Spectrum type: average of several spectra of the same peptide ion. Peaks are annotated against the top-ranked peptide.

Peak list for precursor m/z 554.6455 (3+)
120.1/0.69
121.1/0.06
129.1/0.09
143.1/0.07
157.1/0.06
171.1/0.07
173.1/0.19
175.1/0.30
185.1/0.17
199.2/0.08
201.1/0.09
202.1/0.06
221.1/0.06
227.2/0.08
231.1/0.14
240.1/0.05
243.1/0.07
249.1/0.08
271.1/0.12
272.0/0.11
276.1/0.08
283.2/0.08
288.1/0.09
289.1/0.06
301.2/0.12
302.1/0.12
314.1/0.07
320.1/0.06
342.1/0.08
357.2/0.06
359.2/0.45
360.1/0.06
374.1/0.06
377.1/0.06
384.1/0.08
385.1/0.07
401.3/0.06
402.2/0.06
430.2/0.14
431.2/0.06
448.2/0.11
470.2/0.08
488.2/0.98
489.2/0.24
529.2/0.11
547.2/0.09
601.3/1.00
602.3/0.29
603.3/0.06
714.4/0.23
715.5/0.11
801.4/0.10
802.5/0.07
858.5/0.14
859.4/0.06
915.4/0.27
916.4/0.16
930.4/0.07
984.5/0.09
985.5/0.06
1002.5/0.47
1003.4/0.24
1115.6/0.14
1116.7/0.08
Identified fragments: Imm-F at 120.1 | b2+ at 129.1 | y1-H2O+ at 157.1 | y1+ at 175.1 | y2-NH3+ at 271.1 | b3+ at 276.1 | y2+ at 288.1 | y5++ at 301.2 | y3-NH3+ at 342.1 | y3+ at 359.2 | y3+ M+1 at 360.1 | b8++ at 374.1 | b4+ at 377.1 | y7++ at 401.3 | b5-H2O+ or y8++ at 430.2 | b5+ at 448.2 | y4-H2O+ at 470.2 | y4+ at 488.2 | y4+ M+1 at 489.2 | b6-H2O+ at 529.2 | b6+ at 547.2 | y5+ at 601.3 | y5+ M+1 at 602.3 | y6+ at 714.4 | y6+ M+1 at 715.5 | y7+ at 801.4 | y7+ M+1 at 802.5 | y8+ at 858.5 | y8+ M+1 at 859.4 | y9+ at 915.4 | y9+ M+1 at 916.4 | b11-H2O+ at 930.4 | y10-H2O+ at 984.5 | y10+ at 1002.5 | y10+ M+1 at 1003.4 | y11+ at 1115.6 | y11+ M+1 at 1116.7
Match: GAFTAVLSGGSLIEALR (99%)
Formula: C74H124N20O23
Bonds covered: 15 of 16

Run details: Species: Zea mays. The peptide ions were fragmented by HCD. Fragments were measured at unit resolution, so match them within 0.5 m/z.